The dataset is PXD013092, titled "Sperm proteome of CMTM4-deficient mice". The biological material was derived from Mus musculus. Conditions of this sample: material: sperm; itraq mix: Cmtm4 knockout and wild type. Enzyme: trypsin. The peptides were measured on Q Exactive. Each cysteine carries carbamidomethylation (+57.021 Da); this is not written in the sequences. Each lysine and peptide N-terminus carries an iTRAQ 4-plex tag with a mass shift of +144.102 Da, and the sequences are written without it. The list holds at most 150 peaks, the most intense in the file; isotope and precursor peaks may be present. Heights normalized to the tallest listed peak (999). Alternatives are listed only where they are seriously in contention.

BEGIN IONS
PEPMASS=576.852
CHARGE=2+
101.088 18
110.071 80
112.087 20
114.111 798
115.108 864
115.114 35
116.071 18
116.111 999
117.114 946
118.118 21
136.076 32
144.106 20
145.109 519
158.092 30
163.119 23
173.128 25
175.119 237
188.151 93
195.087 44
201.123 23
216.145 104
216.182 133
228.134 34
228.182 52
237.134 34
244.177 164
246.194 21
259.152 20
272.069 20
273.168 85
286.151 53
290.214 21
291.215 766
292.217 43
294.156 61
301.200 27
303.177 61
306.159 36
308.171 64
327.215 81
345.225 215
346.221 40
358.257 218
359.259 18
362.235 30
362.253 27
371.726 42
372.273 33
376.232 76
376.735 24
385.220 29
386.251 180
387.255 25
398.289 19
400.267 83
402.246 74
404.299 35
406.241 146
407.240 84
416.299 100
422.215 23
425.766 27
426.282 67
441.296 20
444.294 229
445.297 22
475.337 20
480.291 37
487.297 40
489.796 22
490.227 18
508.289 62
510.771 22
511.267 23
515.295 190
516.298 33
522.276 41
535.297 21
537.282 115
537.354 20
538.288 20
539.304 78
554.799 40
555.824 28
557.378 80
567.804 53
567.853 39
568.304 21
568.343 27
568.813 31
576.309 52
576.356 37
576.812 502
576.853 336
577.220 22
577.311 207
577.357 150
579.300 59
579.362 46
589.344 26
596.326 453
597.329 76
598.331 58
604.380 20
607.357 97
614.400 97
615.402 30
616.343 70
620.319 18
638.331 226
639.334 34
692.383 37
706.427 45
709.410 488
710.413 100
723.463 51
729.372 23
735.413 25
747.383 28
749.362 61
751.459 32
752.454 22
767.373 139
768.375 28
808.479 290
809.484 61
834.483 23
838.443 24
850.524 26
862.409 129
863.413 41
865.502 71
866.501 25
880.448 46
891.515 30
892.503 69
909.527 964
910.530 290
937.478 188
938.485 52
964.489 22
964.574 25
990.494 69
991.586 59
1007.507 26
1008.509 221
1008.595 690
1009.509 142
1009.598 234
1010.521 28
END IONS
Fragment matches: reporter 116.111, y8 909.527, reporter 117.114, reporter 115.108, reporter 114.111, cleaved tag 145.109, y6 709.410, y5 596.326, precursor++ 576.853, y8 isotope 910.530, y7 808.479, y1 175.119, b3 444.294, b2 345.225, b1 244.177, precursor++ isotope 577.357, a1 216.182, y6 isotope 710.413, a3 416.299, b5 614.400, int. VLGH 407.240, b2-H2O 327.215, b4 557.378, immonium H 110.071, y4 539.304, b6++ 376.232, y5 isotope 597.329, y3 402.246, y8-NH3 892.503, b3-H2O 426.282, int. LGH 308.171, y2 303.177, int. GHV 294.156, y7 isotope 809.484, y5-NH3 579.300, y5 2nd isotope 598.331, y2-NH3 286.151, a6 723.463, int. GH 195.087, y4-NH3 522.276, y6-NH3 692.383, reporter 115.114, int. HV 237.134, int. VQ 228.134, b6 751.459, y1-NH3 158.092, y8-H2O 891.515, b5 isotope 615.402, y3-NH3 385.220, b7++ 425.766, precursor-NH3++ 568.343, b7 850.524, int. TV-CO 173.128, b6++ isotope 376.735, int. GHVQ 422.215, int. TV 201.123, b8++ 489.796, b3 isotope 445.297, reporter isotope 118.118, immonium R-NH3 112.087
Match: VTVLGHVQR
Chance of being right: 0.99
Other possibilities: none
PTMs: only the fixed ones
Elemental formula: C48[13C]3H89N16[15N]O13
Monoisotopic mass: 1151.6897 Da
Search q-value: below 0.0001
Precursor neutral mass: 1151.689 Da